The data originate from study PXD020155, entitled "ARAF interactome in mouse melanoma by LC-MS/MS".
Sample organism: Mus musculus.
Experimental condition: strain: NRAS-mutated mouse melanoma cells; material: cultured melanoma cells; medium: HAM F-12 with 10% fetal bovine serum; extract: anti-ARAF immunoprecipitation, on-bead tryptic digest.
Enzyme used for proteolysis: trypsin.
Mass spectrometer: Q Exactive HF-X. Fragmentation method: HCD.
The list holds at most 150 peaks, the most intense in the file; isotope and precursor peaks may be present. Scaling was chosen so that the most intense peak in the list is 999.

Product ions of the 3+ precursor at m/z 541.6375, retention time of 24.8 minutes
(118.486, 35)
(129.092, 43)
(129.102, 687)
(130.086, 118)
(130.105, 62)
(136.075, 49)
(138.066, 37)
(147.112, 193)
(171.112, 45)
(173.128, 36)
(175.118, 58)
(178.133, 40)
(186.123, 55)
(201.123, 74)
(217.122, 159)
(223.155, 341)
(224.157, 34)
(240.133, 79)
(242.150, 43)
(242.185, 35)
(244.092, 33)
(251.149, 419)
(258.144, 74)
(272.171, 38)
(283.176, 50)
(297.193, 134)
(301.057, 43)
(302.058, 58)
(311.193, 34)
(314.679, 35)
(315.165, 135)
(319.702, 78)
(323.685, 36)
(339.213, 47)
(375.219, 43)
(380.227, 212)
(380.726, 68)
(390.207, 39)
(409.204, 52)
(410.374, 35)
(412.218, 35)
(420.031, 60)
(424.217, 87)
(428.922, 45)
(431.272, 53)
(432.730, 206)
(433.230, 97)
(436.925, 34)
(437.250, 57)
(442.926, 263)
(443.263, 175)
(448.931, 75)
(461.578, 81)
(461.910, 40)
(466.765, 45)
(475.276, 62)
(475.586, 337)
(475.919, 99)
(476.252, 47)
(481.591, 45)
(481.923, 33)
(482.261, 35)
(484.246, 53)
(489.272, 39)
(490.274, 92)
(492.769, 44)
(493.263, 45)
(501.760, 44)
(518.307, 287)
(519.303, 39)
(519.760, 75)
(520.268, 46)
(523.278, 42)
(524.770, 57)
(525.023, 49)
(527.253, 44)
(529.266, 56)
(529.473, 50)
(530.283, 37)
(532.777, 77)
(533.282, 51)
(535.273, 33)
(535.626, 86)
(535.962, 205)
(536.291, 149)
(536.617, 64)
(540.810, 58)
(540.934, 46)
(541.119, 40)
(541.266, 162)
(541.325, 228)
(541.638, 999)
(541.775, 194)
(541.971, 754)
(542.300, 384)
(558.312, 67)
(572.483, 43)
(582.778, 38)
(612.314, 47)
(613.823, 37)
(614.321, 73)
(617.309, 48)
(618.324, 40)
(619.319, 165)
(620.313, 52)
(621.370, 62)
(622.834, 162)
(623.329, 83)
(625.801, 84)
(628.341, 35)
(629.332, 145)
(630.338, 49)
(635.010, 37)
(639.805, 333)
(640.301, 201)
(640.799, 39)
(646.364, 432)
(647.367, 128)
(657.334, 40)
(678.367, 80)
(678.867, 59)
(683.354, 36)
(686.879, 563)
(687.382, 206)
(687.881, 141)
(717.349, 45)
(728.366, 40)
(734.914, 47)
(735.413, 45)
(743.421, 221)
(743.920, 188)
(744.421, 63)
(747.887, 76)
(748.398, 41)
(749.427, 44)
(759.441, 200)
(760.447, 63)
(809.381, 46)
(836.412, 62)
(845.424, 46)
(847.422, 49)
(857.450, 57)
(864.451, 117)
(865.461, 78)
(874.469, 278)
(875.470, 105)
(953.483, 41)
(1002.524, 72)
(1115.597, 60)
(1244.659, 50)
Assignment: HLKEIQDLQSRQK
Confidence in the match: very high
Formula: C69H119N23O22; Bonds covered: 11 of 12; Species: Mus musculus; Neutral mass: 1621.891 Da
Fragment ions: 147.112 [y1] | 431.272 [y3] | 518.307 [y4] | 646.364 [y5] | 323.685 [y5 2+] | 759.441 [y6] | 380.227 [y6 2+] | 874.469 [y7] | 1002.524 [y8] | 501.760 [y8 2+] | 1115.597 [y9] | 558.312 [y9 2+] | 1244.659 [y10] | 622.834 [y10 2+] | 686.879 [y11 2+] | 743.421 [y12 2+] | 251.149 [b2] | 621.370 [b5] | 311.193 [b5 2+] | 749.427 [b6] | 375.219 [b6 2+] | 864.451 [b7] | 432.730 [b7 2+] | 489.272 [b8 2+] | 129.102 [y1-H2O] | 130.086 [y1-NH3] | 258.144 [y2-NH3] | 628.341 [y5-H2O] | 629.332 [y5-NH3] | 314.679 [y5-H2O 2+] | 315.165 [y5-NH3 2+] | 857.450 [y7-NH3] | 492.769 [y8-H2O 2+] | 493.263 [y8-NH3 2+] | 613.823 [y10-H2O 2+] | 614.321 [y10-NH3 2+] | 678.367 [y11-NH3 2+] | 734.914 [y12-NH3 2+] | 490.274 [b4-H2O] | 847.422 [b7-NH3] | 424.217 [b7-NH3 2+] | 223.155 [a2] | 535.626 [prec-H2O 3+] | 535.962 [prec-NH3 3+] | 541.638 [prec 3+] | 242.150 [internal IQ] | 242.185 [internal LK] | 244.092 [internal QD] | 130.105 [y1-H2O M+1] | 224.157 [a2 M+1] | 380.726 [y6 2+ M+1] | 433.230 [b7 2+ M+1] | 541.971 [prec 3+ M+1] | 542.300 [prec 3+ M+2] | 630.338 [y5-NH3 M+1] | 647.367 [y5 M+1] | 678.867 [y11-NH3 2+ M+1] | 687.382 [y11 2+ M+1] | 687.881 [y11 2+ M+2] | 735.413 [y12-NH3 2+ M+1] | 743.920 [y12 2+ M+1] | 744.421 [y12 2+ M+2] | 760.447 [y6 M+1] | 865.461 [b7 M+1] | 875.470 [y7 M+1]